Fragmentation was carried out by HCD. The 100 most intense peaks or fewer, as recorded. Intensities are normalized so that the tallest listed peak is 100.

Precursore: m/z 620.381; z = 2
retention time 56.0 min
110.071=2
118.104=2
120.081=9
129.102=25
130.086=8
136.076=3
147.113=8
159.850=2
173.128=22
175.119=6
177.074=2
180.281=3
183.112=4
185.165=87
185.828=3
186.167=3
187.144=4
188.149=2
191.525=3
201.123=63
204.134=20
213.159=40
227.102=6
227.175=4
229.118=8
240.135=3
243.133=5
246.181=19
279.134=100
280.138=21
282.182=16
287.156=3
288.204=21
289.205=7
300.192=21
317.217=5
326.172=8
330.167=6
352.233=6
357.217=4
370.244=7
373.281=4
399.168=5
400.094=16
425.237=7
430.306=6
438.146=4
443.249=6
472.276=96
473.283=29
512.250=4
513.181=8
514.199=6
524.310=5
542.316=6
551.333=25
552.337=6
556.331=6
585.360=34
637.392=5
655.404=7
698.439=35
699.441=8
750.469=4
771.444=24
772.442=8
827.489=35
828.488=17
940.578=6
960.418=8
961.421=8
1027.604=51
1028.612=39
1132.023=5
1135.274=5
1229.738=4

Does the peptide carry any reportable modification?
The answer is no.

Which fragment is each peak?
129.102 = y1-18; 130.086 = y1-17; 147.113 = y1; 173.128 = internal LS-28; 183.112 = internal LS-18; 185.165 = a2; 186.167 = a2+i; 201.123 = internal LS; 213.159 = b2; 227.102 = internal PE; 227.175 = internal LI; 229.118 = internal EV; 243.133 = internal LE; 246.181 = y2; 282.182 = b3-18; 300.192 = b3; 326.172 = internal PEV; 330.167 = internal SLE; 443.249 = internal LSLE; 472.276 = y4; 473.283 = y4+i; 524.310 = b5-18; 542.316 = b5; 585.360 = y5; 637.392 = b6-18; 655.404 = b6; 698.439 = y6; 699.441 = y6+i; 750.469 = b7-18; 827.489 = y7; 828.488 = y7+i; 940.578 = y8; 1027.604 = y9; 1028.612 = y9+i

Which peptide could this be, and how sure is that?
1. VLSLELIPEVK, probability 0.99

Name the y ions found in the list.
y1, y2, y4, y5, y6, y7, y8 and y9.